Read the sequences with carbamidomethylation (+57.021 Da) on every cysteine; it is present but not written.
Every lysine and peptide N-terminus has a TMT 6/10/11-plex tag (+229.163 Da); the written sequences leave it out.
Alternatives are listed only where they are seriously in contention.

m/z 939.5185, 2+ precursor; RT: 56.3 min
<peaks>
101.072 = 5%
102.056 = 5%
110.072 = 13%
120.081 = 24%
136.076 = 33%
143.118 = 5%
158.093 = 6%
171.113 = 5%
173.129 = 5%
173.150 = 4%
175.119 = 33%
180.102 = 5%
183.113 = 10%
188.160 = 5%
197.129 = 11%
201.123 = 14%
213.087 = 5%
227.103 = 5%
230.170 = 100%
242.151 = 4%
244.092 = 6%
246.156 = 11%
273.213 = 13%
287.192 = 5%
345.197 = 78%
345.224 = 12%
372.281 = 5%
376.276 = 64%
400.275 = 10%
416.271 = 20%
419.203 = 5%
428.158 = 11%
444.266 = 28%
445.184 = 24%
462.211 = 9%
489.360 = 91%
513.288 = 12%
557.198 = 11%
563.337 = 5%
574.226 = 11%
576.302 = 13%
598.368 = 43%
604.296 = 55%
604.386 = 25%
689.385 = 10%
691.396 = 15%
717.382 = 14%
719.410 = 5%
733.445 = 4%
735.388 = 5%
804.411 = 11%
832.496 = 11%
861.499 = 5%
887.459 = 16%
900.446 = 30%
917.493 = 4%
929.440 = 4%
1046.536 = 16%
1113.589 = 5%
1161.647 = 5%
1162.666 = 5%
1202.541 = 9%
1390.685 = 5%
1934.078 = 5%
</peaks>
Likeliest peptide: DVCISLEIDDLK (confidence 0.99)
Mods: only the fixed ones
Theoretical neutral mass: 1877.0222 Da
Explained intensity: 56%
Bond coverage: 11 of 11
Precursor neutral mass: 1877.022 Da
Residues the ladder does not order: none
Peak assignments: E immonium 102.056, int(IS-28) 173.129, int(IS-18) 183.113, int(IS) 201.123, whole tag 230.170, b1 345.197, y1 376.276, a2 416.271, b2 444.266, y2 489.360, a3 576.302, b3 604.296, y3 604.386, a4 689.385, b4 717.382, y4 719.410, b5 804.411, y5 832.496, b6 917.493, b7 1046.536, y8 1161.647

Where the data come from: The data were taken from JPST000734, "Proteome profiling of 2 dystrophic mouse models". The biological material was derived from Mus musculus. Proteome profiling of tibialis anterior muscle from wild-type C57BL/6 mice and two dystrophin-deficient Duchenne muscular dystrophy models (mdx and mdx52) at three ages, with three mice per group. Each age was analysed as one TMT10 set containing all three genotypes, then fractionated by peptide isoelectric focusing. Conditions of this sample: strain: C57BL/6 background; material: tibialis anterior muscle; health: mixed: healthy and Duchenne muscular dystrophy models; multiplexed genotypes: wild type, mdx, mdx52 (3 mice each); fraction: IEF fraction 08. The proteins had been digested by trypsin. Precursors were fragmented using HCD; instrument: Q Exactive.